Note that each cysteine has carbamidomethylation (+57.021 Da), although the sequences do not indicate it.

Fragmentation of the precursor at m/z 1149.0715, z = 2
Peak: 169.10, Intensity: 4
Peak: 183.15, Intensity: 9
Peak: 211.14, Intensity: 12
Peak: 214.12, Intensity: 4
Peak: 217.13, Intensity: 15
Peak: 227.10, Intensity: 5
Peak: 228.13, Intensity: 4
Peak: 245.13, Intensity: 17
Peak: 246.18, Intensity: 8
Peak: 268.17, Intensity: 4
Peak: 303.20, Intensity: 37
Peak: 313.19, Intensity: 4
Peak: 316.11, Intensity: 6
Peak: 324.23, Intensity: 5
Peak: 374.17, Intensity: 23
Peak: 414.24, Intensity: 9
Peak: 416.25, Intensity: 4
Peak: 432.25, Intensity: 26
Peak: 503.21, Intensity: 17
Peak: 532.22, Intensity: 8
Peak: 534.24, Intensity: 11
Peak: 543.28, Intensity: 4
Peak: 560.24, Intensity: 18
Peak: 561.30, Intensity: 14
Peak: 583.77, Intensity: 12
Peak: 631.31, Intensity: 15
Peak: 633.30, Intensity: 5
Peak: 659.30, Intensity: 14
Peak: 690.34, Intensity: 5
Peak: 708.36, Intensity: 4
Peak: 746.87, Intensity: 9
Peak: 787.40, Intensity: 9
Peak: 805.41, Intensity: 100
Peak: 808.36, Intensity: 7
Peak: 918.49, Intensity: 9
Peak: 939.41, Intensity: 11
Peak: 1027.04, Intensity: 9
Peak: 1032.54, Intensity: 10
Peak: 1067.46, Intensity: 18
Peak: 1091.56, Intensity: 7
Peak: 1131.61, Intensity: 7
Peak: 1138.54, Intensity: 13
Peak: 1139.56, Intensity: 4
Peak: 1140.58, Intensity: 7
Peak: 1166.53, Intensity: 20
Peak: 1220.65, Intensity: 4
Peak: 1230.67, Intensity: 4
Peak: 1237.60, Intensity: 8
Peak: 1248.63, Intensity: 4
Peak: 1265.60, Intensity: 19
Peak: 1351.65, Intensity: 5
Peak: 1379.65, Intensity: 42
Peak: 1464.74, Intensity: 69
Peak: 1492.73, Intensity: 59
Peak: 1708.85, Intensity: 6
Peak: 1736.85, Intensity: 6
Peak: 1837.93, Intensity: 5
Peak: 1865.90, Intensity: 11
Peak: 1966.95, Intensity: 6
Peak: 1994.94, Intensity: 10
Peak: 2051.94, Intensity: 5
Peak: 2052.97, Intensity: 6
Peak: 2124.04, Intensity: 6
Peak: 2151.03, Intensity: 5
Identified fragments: 183.15: int IP-CO, 211.14: int IP, 214.12: int VN, 217.13: int PF-CO, 228.13: int QV, 245.13: int PF, 246.18: y(2), 303.20: y(3), 313.19: int VVN, 316.11: int EEG, 374.17: int PFE, 414.24: y(4)-H2O, 432.25: y(4), 503.21: int PFEE, 532.22: b(4), 543.28: y(5)-H2O, 560.24: int PFEEG, 561.30: y(5), 583.77: b(9)^2+, 633.30: b(10)^2+, 659.30: int PFEEGV, 690.34: b(11)^2+, 708.36: y(6), 746.87: b(12)^2+, 787.40: y(7)-H2O, 805.41: y(7), 808.36: b(6), 918.49: y(8), 939.41: b(7), 1027.04: y(17)^2+, 1032.54: y(9), 1067.46: b(8), 1091.56: y(18)^2+, 1131.61: y(10), 1138.54: a(9), 1166.53: b(9), 1230.67: y(11), 1237.60: a(10), 1265.60: b(10), 1351.65: a(11), 1379.65: b(11), 1464.74: a(12), 1492.73: b(12), 1708.85: a(14), 1736.85: b(14), 1865.90: b(15), 1966.95: a(16), 1994.94: b(16), 2051.94: b(17), 2151.03: b(18)
Candidate peptides:
1) DEMRYLMQVVNIPFEEGVK, confident
Modifications: none; Calculated mass: 2296.1232 Da; Matched intensity: 90%; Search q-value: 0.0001; Species: Caenorhabditis elegans; Observed mass: 2296.128 Da

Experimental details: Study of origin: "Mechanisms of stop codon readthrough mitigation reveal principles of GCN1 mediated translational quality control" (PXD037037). Species listed for the study: Caenorhabditis elegans and Homo sapiens. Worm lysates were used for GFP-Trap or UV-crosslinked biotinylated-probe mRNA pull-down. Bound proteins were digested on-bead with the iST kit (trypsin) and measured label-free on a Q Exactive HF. enzyme=trypsin. Tandem mass spectra were obtained on Q Exactive HF by means of HCD fragmentation.